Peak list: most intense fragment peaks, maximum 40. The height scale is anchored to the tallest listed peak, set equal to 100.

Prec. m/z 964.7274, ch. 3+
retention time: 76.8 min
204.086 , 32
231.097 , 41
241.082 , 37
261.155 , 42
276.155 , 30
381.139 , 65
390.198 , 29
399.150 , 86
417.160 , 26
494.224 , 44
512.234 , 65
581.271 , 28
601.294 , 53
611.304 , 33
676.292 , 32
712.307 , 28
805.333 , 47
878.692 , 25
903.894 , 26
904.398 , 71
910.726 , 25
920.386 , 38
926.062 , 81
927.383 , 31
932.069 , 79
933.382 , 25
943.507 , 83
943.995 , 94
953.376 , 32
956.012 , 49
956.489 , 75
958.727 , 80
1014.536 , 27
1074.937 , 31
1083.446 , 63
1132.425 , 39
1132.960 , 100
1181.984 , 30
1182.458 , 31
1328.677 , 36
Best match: EEGTLVDEDKGT(+79.97)DM(+15.99)DEKVENGDENK - 90%
Modified residues: phosphorylation on T12 and oxidation on M14; Precursor error: +2.2 ppm; Stretches of unproven order: G3-T4, E8-D13, M14-D15, E16-K17, N20-D22, N24-K25
Explained peaks:
204.086 , 32 ?
231.097 , 41 a2+
241.082 , 37 b2-H2O+
261.155 , 42 y2+
276.155 , 30 ?
381.139 , 65 ?
390.198 , 29 y3+
399.150 , 86 b4-H2O+
417.160 , 26 b4+
494.224 , 44 ?
512.234 , 65 b5-H2O+
581.271 , 28 y10++
601.294 , 53 ?
611.304 , 33 b6-H2O+
676.292 , 32 y6+
712.307 , 28 y12++
805.333 , 47 y7+
878.692 , 25 y23+++
903.894 , 26 y16-H3PO4++
904.398 , 71 y8+
910.726 , 25 ?
920.386 , 38 ?
926.062 , 81 ?
927.383 , 31 ?
932.069 , 79 precursor-H3PO4+++
933.382 , 25 ?
943.507 , 83 ?
943.995 , 94 ?
953.376 , 32 ?
956.012 , 49 ?
956.489 , 75 ?
958.727 , 80 precursor-H2O+++
1014.536 , 27 ?
1074.937 , 31 y18++
1083.446 , 63 y19-H3PO4++
1132.425 , 39 y19++
1132.960 , 100 y20-H3PO4++
1181.984 , 30 y20++
1182.458 , 31 ?
1328.677 , 36 ?

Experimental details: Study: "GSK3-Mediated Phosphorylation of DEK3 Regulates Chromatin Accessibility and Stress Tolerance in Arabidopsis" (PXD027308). The sample derives from Arabidopsis thaliana. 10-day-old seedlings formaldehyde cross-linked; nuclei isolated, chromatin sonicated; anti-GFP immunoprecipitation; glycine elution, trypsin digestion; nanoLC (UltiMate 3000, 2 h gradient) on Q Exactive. Sample details: material: seedling nuclei; time: 10 days old; genotype: DEK3 T313D-GFP (phospho-mimic); treatment: GFP immunoprecipitation; extract: anti-GFP pull-down of cross-linked nuclear extract. The digestion used trypsin. Data were collected with HCD fragmentation on Q Exactive.